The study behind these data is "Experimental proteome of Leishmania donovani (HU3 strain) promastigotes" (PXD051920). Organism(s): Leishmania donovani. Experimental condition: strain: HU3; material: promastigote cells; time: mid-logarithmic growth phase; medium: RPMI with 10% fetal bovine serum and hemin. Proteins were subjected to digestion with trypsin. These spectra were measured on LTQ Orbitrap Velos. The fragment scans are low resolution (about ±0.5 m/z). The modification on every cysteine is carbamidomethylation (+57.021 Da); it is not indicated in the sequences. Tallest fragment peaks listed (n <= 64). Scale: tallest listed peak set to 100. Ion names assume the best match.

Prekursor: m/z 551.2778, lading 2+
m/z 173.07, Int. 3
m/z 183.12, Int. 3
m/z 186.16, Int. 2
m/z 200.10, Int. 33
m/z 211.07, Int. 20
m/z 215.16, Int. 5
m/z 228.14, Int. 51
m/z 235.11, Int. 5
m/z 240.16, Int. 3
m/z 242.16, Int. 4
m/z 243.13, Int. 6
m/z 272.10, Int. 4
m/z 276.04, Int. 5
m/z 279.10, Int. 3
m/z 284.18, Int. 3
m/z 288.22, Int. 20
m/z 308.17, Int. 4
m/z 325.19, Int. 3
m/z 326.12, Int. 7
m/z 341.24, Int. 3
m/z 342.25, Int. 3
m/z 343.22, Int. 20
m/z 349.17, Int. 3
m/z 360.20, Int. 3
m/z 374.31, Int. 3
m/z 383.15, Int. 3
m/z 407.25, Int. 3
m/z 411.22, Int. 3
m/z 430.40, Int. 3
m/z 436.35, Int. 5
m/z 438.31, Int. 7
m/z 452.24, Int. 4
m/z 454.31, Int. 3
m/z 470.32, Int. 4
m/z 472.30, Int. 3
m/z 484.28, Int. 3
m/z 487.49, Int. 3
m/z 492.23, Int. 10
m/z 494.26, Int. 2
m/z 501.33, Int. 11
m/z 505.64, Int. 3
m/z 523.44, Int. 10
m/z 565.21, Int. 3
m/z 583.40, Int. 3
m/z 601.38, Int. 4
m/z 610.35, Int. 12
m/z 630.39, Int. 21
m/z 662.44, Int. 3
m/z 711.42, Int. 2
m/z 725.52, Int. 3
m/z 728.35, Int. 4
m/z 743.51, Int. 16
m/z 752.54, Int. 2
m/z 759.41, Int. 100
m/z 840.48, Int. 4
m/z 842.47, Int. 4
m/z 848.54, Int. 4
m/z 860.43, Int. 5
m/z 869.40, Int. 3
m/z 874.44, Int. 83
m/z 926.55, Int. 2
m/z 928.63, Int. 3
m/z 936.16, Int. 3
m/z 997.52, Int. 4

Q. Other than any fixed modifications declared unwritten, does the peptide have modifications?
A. No, there is none to report.

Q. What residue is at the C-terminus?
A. K, that is, lysine.

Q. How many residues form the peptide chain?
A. Residue count: 10.

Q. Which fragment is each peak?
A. 492.23 [y4], 662.44 [y6 +AV], 759.41 [y7 +P], 874.44 [y8 +D], 228.14 [b2 +NL], 343.22 [b3 +D], 610.35 [b6 +PAV], 711.42 [b7 +T], 211.07 [b2-NH3], 325.19 [b3-H2O], 326.12 [b3-NH3], 200.10 [a2]

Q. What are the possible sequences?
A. NLDPAVTDEK
P(correct): 0.99

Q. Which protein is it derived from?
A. Polyadenylate-binding protein (CGC20_14665, A0A504XKP2), residues 189 to 198; number of other genes with the same peptide: 1.

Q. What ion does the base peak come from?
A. The peak at m/z 759.41 comes from y7, that is, the last 7 residues (PAVTDEK), charge 1+.

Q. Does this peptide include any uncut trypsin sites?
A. Missed cleavages: none.

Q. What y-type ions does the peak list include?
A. y4, y6, y7 and y8.